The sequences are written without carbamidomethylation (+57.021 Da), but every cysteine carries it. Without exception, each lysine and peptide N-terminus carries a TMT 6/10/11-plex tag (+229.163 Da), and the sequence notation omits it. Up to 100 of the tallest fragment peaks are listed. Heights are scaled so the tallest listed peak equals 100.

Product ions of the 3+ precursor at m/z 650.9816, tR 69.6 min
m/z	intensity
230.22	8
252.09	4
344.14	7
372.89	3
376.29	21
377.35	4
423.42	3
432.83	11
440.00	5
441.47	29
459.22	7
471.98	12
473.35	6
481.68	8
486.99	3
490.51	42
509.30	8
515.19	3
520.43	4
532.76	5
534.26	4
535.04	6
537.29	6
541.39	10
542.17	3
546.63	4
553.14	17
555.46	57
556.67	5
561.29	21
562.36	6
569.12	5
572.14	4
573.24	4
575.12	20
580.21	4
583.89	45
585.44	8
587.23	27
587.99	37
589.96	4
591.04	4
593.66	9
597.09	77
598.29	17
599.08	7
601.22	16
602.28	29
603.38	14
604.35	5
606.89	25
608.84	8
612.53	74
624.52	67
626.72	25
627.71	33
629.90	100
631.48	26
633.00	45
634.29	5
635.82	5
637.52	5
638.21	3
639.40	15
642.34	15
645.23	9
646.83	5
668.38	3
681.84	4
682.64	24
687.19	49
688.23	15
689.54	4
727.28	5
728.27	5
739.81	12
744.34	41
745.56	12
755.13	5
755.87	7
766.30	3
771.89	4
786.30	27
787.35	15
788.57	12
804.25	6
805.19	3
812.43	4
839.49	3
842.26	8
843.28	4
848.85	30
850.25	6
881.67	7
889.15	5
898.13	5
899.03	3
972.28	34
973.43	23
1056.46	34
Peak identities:
* 376.29 = y1
* 561.29 = y3
* 728.27 = y4
* 842.26 = y5
* 633.00 = y8^2+
* 804.25 = y11^2+
* 344.14 = b1
* 572.14 = b3
* 687.19 = b4
* 786.30 = b5
* 972.28 = b6
* 555.46 = b7^2+
* 612.53 = b8^2+
* 744.34 = y5-98
* 646.83 = b9-98^2+
* 682.64 = b10-98^2+
* 490.51 = y6^2+ or y2
* 645.23 = parent-18^3+
* 377.35 = y1 iso1
* 562.36 = y3 iso1
* 688.23 = b4 iso1
* 787.35 = b5 iso1
* 843.28 = y5 iso1
* 973.43 = b6 iso1
Best hit: NPMDVWHNS[+79.9663]ANK
ID confidence: very strong
Formula: C76[13C]8H130N21[15N]2O26PS
Calculated mass: 1949.9225 Da
Precursor mass error: +0.3 ppm
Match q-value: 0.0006
Protein match: ATPase family AAA domain-containing protein 2B (ATAD2B, Q9ULI0)
Protein's organism: Homo sapiens
Observed mass: 1949.923 Da

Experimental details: Sample organism: Homo sapiens. Recorded for this sample: strain: HEK293T; material: cells; extract: phosphopeptide enrichment (Fe-NTA); fraction: 1. Protein digestion was performed with trypsin. Spectra were recorded on Orbitrap Fusion Lumos using CID fragmentation. Expect fragment mass errors of up to 0.5 m/z.